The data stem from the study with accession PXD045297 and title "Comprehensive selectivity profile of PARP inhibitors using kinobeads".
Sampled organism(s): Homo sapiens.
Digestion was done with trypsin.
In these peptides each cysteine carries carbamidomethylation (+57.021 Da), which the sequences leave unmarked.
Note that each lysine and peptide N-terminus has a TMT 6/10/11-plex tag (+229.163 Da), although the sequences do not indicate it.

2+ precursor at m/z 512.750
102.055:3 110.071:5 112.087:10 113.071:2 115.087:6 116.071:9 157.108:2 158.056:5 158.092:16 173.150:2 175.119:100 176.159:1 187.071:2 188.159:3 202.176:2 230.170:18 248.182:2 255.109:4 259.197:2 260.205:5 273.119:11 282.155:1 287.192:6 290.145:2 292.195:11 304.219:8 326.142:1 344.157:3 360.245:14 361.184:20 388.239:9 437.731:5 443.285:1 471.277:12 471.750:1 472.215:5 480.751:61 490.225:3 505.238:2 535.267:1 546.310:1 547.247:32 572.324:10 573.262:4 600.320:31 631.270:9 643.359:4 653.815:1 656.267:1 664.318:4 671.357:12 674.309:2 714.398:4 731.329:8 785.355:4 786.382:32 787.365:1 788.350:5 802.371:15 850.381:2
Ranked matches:
* GTM[+15.9949]EADR	99%
Modifications: oxidation on M3 | Monoisotopic mass: 1023.4858 Da | Intensity explained: 69% | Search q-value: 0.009 | Taxon: Homo sapiens | Neutral mass: 1023.485 Da | Order not shown by the fragments: none
Marked peaks: imm. E = 102.055, imm. R-NH3 = 112.087, y1-H2O = 157.108, y1-NH3 = 158.092, y1 = 175.119, tag ion = 230.170, a1 = 259.197, y2-NH3 = 273.119, b1 = 287.192, y2 = 290.145, y3-NH3 = 344.157, a2 = 360.245, y3 = 361.184, b2 = 388.239, b3-CH4SO = 471.277, y4-H2O = 472.215, precursor-CH4SO++ = 480.751, y4 = 490.225, y5-CH4SO = 573.262, b4-CH4SO = 600.320, b4 = 664.318, b5-CH4SO = 671.357, y6-CH4SO = 674.309, b6-CH4SO = 786.382, b6 = 850.381